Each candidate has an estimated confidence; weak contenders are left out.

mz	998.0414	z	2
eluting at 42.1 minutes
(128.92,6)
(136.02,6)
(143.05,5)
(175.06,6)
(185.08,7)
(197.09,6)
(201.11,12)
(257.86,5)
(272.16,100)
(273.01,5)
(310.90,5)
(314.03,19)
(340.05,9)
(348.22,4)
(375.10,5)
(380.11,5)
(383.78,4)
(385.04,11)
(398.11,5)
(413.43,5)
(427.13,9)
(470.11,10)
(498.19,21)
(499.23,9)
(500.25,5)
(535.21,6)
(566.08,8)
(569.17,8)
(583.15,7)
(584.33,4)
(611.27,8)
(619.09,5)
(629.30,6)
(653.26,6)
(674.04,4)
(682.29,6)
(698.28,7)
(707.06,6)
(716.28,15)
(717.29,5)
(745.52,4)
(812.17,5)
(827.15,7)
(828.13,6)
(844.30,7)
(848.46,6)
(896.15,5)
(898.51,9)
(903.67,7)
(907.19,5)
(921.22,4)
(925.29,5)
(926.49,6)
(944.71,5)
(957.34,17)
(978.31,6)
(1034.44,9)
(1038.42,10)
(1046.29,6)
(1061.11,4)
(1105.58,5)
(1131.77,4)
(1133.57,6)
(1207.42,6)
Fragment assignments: 175.06 -> y1 +R | 272.16 -> y2 +P | 629.30 -> y5 +ELD | 716.28 -> y6 +S | 844.30 -> y7 +Q | 957.34 -> y8 +I | 201.11 -> b2 +AE | 314.03 -> b3 +L | 427.13 -> b4 +L | 498.19 -> b5 +A | 611.27 -> b6 +L | 682.29 -> b7 +A | 925.29 -> b9 +EN | 1038.42 -> b10 +L | 698.28 -> y6-H2O | 1133.57 -> b11-H2O | 470.11 -> a5 | 499.23 -> b5 M+1 | 717.29 -> y6 M+1
Suggested sequence: AELLALAENLIQSELDPR 99%
Calculated mass: 1994.0684 Da
Precursor mass error: -0.1 ppm
Backbone bonds with an ion: 13 of 17
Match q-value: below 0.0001
Species: Drosophila melanogaster
Observed mass: 1994.068 Da

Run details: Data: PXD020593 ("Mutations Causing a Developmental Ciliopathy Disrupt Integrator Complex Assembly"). The study's record names Drosophila melanogaster and Homo sapiens. The sample: strain: S2. Protein cleavage by trypsin. Run on Orbitrap Fusion. The fragment scans are low resolution (about ±0.5 m/z).